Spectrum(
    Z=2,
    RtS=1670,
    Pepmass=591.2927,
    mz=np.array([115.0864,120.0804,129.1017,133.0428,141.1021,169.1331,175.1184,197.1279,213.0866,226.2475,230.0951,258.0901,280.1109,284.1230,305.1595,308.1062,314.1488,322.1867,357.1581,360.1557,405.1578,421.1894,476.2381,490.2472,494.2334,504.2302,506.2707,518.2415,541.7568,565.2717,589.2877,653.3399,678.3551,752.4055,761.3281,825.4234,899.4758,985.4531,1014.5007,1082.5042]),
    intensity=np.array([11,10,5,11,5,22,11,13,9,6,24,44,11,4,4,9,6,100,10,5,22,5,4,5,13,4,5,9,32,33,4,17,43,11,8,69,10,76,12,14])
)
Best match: VPC[Carbamidomethyl]FLAGDFR
How sure: confident
PTMs: carbamidomethylation on C3; Elemental formula: C54H80N14O14S; Calculated mass: 1180.5699 Da; Error: +0.8 ppm; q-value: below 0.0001; Observed mass: 1180.571 Da
Assigned peaks: 120.0804 -> imm. F, 133.0428 -> imm. C(cam), 169.1331 -> a2, 175.1184 -> y1, 197.1279 -> b2, 230.0951 -> int(PC[Carbamidomethyl]-CO), 258.0901 -> int(PC[Carbamidomethyl]), 280.1109 -> int(C[Carbamidomethyl]F-CO), 305.1595 -> y2-NH3, 308.1062 -> int(C[Carbamidomethyl]F), 322.1867 -> y2, 357.1581 -> b3, 405.1578 -> int(PC[Carbamidomethyl]F), 421.1894 -> int(C[Carbamidomethyl]FL), 494.2334 -> y4, 504.2302 -> b4, 518.2415 -> int(PC[Carbamidomethyl]FL), 541.7568 -> y9++, 565.2717 -> y5, 678.3551 -> y6, 825.4234 -> y7, 985.4531 -> y8, 1082.5042 -> y9
Further peaks fit a co-eluting peptide: APDFVFYAPR/2 at m/z 591.80, with 284.1230 -> b3, 506.2707 -> y4, 653.3399 -> y5, 752.4055 -> y6, 899.4758 -> y7, 1014.5007 -> y8

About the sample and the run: Digested with trypsin. Acquisition instrument: Orbitrap Exploris 480.